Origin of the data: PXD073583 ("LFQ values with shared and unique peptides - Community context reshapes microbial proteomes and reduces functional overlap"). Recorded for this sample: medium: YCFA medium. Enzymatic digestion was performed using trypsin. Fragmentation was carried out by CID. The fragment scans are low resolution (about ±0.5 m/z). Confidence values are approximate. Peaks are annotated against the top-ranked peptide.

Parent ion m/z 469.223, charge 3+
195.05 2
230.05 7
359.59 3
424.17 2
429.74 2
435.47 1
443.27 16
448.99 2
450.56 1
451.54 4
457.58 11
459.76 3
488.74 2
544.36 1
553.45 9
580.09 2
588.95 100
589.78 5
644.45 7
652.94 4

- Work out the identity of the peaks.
  359.59  y6 2+
553.45  y9 2+
588.95  y10 2+
652.94  y11 2+
230.05  b2
457.58  b8-NH3 2+

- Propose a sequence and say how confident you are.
  1) TQAEEENKETAR, near certain

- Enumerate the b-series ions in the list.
  b2.